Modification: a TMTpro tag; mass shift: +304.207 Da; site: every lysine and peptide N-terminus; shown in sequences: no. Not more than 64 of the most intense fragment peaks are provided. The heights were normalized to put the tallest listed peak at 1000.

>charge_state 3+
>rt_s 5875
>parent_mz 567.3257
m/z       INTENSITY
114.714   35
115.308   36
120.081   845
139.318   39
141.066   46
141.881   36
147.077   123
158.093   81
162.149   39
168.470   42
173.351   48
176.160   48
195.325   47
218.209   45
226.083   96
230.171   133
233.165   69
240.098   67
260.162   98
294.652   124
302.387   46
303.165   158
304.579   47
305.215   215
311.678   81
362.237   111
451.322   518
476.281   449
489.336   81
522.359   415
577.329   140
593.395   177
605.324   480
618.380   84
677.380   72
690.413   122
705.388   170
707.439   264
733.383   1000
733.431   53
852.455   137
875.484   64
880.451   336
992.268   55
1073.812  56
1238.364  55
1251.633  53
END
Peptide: GNEQFINAAK (99%)
Molecular formula: C63[13C]14H124N16[15N]4O22
Monoisotopic mass: 1698.9550 Da
Mass error: +0.2 ppm
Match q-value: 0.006
From protein: Trypsin (P00761)
Protein positions: 68-77
Species: Sus scrofa
Cleavage: one end was not made by the enzyme
Order not fixed by the main ion series: none
Peaks accounted for: 120.08 is imm. F, 305.22 is intact tag, 362.24 is b1, 451.32 is y1, 476.28 is b2, 522.36 is y2, 577.33 is a3, 593.40 is y3, 605.32 is b3, 690.41 is y4-NH3, 705.39 is a4, 707.44 is y4, 733.38 is b4, 852.46 is a5, 880.45 is b5

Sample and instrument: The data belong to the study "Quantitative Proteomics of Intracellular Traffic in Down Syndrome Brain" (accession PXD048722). Taxon: Mus musculus. Conditions of this sample: strain: Ts65Dn x B6C3F1 offspring; material: cerebral cortex synaptic fraction; extract: Triton-insoluble synaptic fraction. For digestion, trypsin was used. Tandem mass spectra were obtained on Orbitrap Fusion.